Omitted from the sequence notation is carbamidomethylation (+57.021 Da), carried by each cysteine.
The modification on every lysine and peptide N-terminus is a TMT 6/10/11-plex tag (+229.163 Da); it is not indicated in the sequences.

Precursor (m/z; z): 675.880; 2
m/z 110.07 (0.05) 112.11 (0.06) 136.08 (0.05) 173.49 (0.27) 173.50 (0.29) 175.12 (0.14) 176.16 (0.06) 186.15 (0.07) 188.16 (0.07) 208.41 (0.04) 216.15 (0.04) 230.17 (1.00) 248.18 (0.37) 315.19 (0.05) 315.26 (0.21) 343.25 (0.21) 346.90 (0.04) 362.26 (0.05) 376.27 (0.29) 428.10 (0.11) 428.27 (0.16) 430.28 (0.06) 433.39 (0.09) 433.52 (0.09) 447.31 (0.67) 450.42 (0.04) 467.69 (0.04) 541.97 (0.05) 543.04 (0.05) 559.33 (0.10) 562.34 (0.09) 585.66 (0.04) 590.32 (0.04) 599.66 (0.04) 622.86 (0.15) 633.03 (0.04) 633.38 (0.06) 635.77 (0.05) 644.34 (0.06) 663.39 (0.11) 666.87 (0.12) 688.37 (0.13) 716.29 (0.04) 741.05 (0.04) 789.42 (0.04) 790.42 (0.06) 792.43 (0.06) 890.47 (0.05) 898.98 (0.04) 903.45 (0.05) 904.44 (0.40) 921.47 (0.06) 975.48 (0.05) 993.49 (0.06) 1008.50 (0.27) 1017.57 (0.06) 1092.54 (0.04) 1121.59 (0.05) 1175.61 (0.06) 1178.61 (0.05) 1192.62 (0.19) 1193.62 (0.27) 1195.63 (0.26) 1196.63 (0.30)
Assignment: ISEETDAK [99%]
Monoisotopic mass: 1349.7444 Da
Backbone bonds with an ion: 7 of 7
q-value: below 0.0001
Observed mass: 1349.745 Da
Order taken from the database: none
Fragment matches:
m/z 110.07 (0.05) [unknown] 112.11 (0.06) [unknown] 136.08 (0.05) [unknown] 173.49 (0.27) [unknown] 173.50 (0.29) [unknown] 175.12 (0.14) [unknown] 176.16 (0.06) [unknown] 186.15 (0.07) [unknown] 188.16 (0.07) [unknown] 208.41 (0.04) [unknown] 216.15 (0.04) [unknown] 230.17 (1.00) [cleaved tag] 248.18 (0.37) [unknown] 315.19 (0.05) [unknown] 315.26 (0.21) [a1] 343.25 (0.21) [b1] 346.90 (0.04) [unknown] 362.26 (0.05) [unknown] 376.27 (0.29) [y1] 428.10 (0.11) [unknown] 428.27 (0.16) [unknown] 430.28 (0.06) [b2] 433.39 (0.09) [unknown] 433.52 (0.09) [unknown] 447.31 (0.67) [y2] 450.42 (0.04) [unknown] 467.69 (0.04) [unknown] 541.97 (0.05) [unknown] 543.04 (0.05) [unknown] 559.33 (0.10) [b3] 562.34 (0.09) [y3] 585.66 (0.04) [unknown] 590.32 (0.04) [unknown] 599.66 (0.04) [unknown] 622.86 (0.15) [unknown] 633.03 (0.04) [unknown] 633.38 (0.06) [unknown] 635.77 (0.05) [unknown] 644.34 (0.06) [unknown] 663.39 (0.11) [y4] 666.87 (0.12) [precursor-H2O^2] 688.37 (0.13) [b4] 716.29 (0.04) [unknown] 741.05 (0.04) [unknown] 789.42 (0.04) [b5] 790.42 (0.06) [unknown] 792.43 (0.06) [y5] 890.47 (0.05) [unknown] 898.98 (0.04) [unknown] 903.45 (0.05) [unknown] 904.44 (0.40) [b6] 921.47 (0.06) [y6] 975.48 (0.05) [b7] 993.49 (0.06) [unknown] 1008.50 (0.27) [y7] 1017.57 (0.06) [unknown] 1092.54 (0.04) [unknown] 1121.59 (0.05) [unknown] 1175.61 (0.06) [unknown] 1178.61 (0.05) [unknown] 1192.62 (0.19) [unknown] 1193.62 (0.27) [unknown] 1195.63 (0.26) [unknown] 1196.63 (0.30) [unknown]

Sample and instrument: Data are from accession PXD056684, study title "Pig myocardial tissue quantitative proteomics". Material from Sus scrofa domesticus was analysed. Experimental condition: strain: Large White; material: myocardial tissue. Digest: trypsin. Peptides were fragmented with HCD and the spectra were recorded on Orbitrap Fusion.